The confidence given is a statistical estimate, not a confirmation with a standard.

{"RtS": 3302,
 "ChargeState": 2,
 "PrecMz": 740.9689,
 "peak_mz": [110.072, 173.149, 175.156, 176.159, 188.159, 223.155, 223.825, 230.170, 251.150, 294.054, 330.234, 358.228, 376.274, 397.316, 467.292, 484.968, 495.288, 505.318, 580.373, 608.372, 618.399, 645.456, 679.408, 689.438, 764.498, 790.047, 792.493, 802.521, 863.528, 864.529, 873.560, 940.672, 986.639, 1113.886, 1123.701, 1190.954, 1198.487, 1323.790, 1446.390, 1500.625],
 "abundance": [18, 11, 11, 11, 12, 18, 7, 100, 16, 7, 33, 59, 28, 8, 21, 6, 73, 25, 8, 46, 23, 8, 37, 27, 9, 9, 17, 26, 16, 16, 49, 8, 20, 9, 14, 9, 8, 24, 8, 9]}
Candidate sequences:
1. [TMT6plex]-QHIALALEK[TMT6plex] (confidence 99%)
Elemental formula: C62[13C]8H119N15[15N]2O17 | Precursor mass error: +3.6 ppm | Source protein: MICOS complex subunit MIC60 (IMMT, G1SYR9) | Residues: 428-436 | Species: Oryctolagus cuniculus | Measured neutral mass: 1479.923 Da | Order not shown by the fragments: none
Peaks accounted for: Imm-H 110.072 | int. HI-CO 223.155 | intact tag 230.170 | int. HI 251.150 | a1 330.234 | b1 358.228 | y1 376.274 | a2 467.292 | b2 495.288 | y2 505.318 | a3 580.373 | b3 608.372 | y3 618.399 | b4 679.408 | y4 689.438 | a5 764.498 | b5 792.493 | y5 802.521 | b6 863.528 | b6 isotope 864.529 | y6 873.560 | y7 986.639 | y8 1123.701

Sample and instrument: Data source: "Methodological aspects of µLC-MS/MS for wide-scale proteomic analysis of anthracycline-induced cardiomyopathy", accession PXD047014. Origin (species): Oryctolagus cuniculus. Experimental condition: strain: New Zealand White; material: left ventricular myocardium; tmt channels: daunorubicin-treated and saline control, 3 animals each. Digested with trypsin. Data were collected with HCD fragmentation on Q Exactive.